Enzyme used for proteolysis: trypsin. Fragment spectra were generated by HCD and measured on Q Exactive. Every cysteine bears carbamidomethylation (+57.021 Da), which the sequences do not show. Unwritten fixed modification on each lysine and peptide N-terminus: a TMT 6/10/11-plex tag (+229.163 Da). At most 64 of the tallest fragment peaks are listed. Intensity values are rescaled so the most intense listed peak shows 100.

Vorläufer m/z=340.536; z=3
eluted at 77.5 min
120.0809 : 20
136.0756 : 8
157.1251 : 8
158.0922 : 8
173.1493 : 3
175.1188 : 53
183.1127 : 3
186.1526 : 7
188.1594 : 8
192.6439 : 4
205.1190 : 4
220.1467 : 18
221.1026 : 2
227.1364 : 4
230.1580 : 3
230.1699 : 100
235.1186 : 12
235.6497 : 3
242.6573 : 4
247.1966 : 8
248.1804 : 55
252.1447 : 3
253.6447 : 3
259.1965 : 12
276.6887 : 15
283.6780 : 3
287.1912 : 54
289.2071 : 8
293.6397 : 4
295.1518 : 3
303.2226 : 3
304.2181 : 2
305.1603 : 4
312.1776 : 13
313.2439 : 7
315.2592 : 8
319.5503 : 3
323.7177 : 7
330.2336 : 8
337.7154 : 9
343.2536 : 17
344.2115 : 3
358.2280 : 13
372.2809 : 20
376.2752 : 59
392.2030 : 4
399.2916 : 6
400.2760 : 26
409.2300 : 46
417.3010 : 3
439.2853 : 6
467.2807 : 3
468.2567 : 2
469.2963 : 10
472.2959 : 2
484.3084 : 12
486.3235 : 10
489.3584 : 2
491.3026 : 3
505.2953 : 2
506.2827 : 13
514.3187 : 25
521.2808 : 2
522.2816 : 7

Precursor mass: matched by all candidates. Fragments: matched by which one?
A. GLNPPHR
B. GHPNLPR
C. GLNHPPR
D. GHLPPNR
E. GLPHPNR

The answer is GLNPPHR, option A.

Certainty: confident, 99%
Assigned peaks: 158.0922 (y1-NH3), 175.1188 (y1), 205.1190 (y3²⁺), 230.1699 (tag ion), 253.6447 (y4²⁺), 259.1965 (a1), 287.1912 (b1), 295.1518 (y2-NH3), 312.1776 (y2), 372.2809 (a2), 392.2030 (y3-NH3), 400.2760 (b2), 409.2300 (y3), 486.3235 (a3), 506.2827 (y4), 514.3187 (b3)